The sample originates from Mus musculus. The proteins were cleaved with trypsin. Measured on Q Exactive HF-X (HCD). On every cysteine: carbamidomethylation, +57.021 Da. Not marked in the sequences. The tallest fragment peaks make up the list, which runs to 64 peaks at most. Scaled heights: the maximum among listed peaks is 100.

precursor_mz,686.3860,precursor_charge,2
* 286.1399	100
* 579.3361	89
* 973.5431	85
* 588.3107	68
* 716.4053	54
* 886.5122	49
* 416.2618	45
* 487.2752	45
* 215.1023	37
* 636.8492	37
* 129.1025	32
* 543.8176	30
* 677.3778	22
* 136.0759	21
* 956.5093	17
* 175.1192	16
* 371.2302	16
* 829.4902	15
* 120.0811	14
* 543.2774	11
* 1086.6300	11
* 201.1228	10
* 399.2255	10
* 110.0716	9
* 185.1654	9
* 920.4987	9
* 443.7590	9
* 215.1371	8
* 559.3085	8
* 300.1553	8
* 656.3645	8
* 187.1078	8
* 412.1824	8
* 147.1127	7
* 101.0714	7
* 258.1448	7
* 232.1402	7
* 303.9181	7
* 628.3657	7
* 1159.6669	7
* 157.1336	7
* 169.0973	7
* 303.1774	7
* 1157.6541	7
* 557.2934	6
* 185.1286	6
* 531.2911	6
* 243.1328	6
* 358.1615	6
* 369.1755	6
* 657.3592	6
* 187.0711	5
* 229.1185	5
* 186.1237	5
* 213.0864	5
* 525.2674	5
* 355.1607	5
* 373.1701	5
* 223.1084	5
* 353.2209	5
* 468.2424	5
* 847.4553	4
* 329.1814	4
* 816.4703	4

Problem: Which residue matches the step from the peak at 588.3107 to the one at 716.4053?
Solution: Observed difference: 128.0946. Matching residue: lysine (K). Residue mass: 128.0950.

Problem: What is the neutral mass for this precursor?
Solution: Computed: 1370.757 Da. Method: (m/z − 1.00728) × 2.

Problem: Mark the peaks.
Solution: {"int. AL-CO": 157.1336, "y(1)+": 175.1192, "int. AL": 185.1286, "int. KG": 186.1237, "int. DA": 187.0711, "a(2)+": 187.1078, "int. LS": 201.1228, "b(2)+": 215.1023, "int. DL": 229.1185, "y(2)+": 232.1402, "a(3)+": 258.1448, "b(3)+": 286.1399, "int. DAL": 300.1553, "y(3)+": 303.1774, "int. ALSG": 329.1814, "a(4)+": 371.2302, "b(4)+": 399.2255, "y(4)+": 416.2618, "y(9)++": 443.7590, "b(5)-H2O+": 468.2424, "y(10)++": 487.2752, "b(6)-H2O+": 525.2674, "y(5)+": 531.2911, "b(6)+": 543.2774, "y(11)++": 543.8176, "y(12)++": 579.3361, "y(6)+": 588.3107, "a(7)+": 628.3657, "y(13)++": 636.8492, "b(7)+": 656.3645, "p-H2O++": 677.3778, "y(7)+": 716.4053, "y(8)+": 829.4902, "y(9)+": 886.5122, "b(10)+": 956.5093, "y(10)+": 973.5431, "y(11)+": 1086.6300, "y(12)+": 1157.6541}

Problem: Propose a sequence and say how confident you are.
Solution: VDALSGLKGDLAGR
Certainty: 99%

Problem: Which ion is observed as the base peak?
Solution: At m/z 286.1399: b(3)+, corresponding to the first 3 residues (VDA), charge 1+.

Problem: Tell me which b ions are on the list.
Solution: b2, b3, b4, b6, b7 and b10.

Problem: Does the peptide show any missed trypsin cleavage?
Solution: 1 missed: after K8.